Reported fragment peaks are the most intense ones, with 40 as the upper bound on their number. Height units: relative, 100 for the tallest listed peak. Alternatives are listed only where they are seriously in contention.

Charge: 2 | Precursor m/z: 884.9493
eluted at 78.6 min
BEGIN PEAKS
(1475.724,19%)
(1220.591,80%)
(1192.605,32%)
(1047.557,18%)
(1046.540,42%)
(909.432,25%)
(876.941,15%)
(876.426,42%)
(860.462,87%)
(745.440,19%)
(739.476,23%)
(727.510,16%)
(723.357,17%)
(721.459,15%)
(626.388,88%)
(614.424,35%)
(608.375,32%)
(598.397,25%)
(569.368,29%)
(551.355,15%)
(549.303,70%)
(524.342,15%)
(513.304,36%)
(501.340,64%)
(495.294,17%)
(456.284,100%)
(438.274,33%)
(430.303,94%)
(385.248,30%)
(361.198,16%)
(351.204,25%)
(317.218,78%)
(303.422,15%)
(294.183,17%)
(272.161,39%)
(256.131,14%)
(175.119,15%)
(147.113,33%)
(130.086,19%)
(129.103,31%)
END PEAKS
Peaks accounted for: 147.113 = y1+ +K, 294.183 = y2+ +F, 351.204 = y3+ +G, 549.303 = y5+ +PT, 723.357 = y6+ +C(pam), 909.432 = y7+ +W, 745.440 = b6+, 860.462 = b7+ +D, 1046.540 = b8+ +W, 1220.591 = b9+ +C(pam), 1475.724 = b12+ +PTG, 129.103 = y1-H2O+, 130.086 = y1-NH3+, 1192.605 = a9+, 876.426 = precursor-NH3++, 256.131 = int(PTG)
Sequence: RTIQFVDWC(pam)PTGFK (probable)
Theoretical neutral mass: 1767.8767 Da | Intensity explained: 40% | Cleavages seen: 7 of 13 | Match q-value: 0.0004 | Neutral mass: 1767.884 Da | Order not shown by the fragments: R1-V6, P10-T11

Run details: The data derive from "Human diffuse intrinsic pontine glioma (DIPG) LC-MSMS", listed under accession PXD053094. Sample source (organism): Homo sapiens. Recorded for this sample: material: anti-Flag immunoprecipitate from whole-cell lysate; extract: Flag affinity pull-down, SDS-PAGE gel bands. The sample was digested using trypsin. Which instrument and fragmentation? Q Exactive HF and HCD.